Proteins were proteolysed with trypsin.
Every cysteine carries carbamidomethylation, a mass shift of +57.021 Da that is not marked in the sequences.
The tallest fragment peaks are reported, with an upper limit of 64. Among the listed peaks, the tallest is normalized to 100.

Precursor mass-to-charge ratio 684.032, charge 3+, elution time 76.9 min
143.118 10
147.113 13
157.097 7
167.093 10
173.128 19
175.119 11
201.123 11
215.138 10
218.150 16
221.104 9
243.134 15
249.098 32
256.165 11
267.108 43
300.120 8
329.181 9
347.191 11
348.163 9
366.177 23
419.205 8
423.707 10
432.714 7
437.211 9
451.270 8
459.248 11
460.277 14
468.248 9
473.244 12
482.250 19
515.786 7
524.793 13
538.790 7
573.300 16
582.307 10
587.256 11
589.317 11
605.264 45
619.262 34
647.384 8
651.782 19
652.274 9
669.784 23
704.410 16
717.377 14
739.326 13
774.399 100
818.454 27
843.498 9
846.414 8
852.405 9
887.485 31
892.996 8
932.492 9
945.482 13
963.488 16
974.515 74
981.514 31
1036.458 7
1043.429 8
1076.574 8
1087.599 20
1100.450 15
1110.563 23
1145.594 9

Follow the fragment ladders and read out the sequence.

The precursor is at m/z 684.032, its charge is 3+, and its neutral mass is 2049.074 Da.

From a start of water plus a proton (19.018), the y ions read from the C-terminal end:
y1 147.113: +128.095 = K
y2 218.150: +71.037 = A
y3 347.191: +129.041 = E
y4 460.277: +113.086 = L/I
y5 589.317: +129.040 = E
y6 717.377: +128.060 = Q
y7 774.399: +57.022 = G
y8 887.485: +113.086 = L/I
y9 974.515: +87.030 = S
y10 1087.599: +113.084 = L/I
Subtract the last y ion from the whole peptide (MH+): 962.48 = a gap (residues unknown)

Reading the b ions from the N-terminus, with a proton (1.007) as the start:
b2 267.108: +266.101 = maybe E + H; order not shown
b3 366.177: +99.069 = V
b4 437.211: +71.034 = A
b? 963.488: +526.277 = a gap (residues unknown)
b? 1076.574: +113.086 = L/I

Combined: <266.101>VA<526.277>LSLGQELEAK. These steps give only the mass of each gap. L is written for L/I.

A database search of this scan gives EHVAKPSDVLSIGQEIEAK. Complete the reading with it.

266.101 Da is EH, whose residues add up to 266.102.
526.277 Da is KPSDV, whose residues add up to 526.275.
Whole peptide: calculated 2049.074 Da, measured 2049.074.

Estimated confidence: near certain
Fragment assignments:
147.113 → y1
201.123 → y2-NH3
215.138 → EI-CO internal
218.150 → y2
243.134 → EI internal
249.098 → b2-H2O
267.108 → b2
300.120 → PSD internal
329.181 → y3-H2O
347.191 → y3
348.163 → b3-H2O
366.177 → b3
419.205 → b4-H2O
423.707 → b8-H2O++
432.714 → b8++
437.211 → b4
460.277 → y4
473.244 → b9-H2O++
482.250 → b9++
538.790 → b10++
573.300 → b11-H2O++
582.307 → b11++
589.317 → y5
717.377 → y6
774.399 → y7
846.414 → b8-H2O
887.485 → y8
945.482 → b9-H2O
963.488 → b9
974.515 → y9
1076.574 → b10
1087.599 → y10
1145.594 → b11-H2O